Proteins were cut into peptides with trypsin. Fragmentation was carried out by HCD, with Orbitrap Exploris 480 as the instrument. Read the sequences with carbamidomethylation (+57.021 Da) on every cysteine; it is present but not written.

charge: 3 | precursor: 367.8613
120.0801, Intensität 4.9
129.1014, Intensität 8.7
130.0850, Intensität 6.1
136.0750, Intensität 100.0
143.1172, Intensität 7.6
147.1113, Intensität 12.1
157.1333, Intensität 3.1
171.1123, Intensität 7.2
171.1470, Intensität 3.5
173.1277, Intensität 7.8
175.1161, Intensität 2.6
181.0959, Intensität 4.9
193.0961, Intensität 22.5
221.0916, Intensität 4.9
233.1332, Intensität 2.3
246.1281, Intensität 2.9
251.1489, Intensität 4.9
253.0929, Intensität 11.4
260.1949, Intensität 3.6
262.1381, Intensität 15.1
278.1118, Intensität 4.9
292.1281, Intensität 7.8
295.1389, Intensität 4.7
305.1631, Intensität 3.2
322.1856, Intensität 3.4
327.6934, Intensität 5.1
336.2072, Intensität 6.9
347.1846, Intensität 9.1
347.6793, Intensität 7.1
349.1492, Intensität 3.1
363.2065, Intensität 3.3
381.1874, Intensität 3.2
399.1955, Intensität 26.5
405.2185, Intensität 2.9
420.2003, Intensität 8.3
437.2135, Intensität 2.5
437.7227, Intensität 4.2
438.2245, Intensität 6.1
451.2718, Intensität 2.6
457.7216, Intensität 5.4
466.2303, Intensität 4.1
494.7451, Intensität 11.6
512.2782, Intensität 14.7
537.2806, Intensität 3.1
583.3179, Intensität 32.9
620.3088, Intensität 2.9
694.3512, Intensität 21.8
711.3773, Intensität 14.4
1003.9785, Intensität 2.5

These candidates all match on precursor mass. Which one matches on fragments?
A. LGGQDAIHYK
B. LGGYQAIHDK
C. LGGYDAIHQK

Select B (LGGYQAIHDK). Counting the matched b and y ions gives 5 for A, 10 for B and 6 for C.

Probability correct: 0.99
Fragment assignments:
y1-H2O: 129.1014
y1-NH3: 130.0850
Y immonium: 136.0750
a2: 143.1172
y1: 147.1113
b2: 171.1123
internal-GY-CO: 193.0961
internal-GY: 221.0916
internal-IH: 251.1489
internal-HD: 253.0929
y2: 262.1381
internal-GGY: 278.1118
internal-YQ: 292.1281
internal-AIH: 322.1856
y6-H2O++: 347.1846
y6-NH3++: 347.6793
internal-GYQ: 349.1492
y3-H2O: 381.1874
y3: 399.1955
internal-AIHD: 437.2135
y7++: 437.7227
y8-NH3++: 457.7216
y8++: 466.2303
y9++: 494.7451
y4: 512.2782
y5: 583.3179
y6-NH3: 694.3512
y6: 711.3773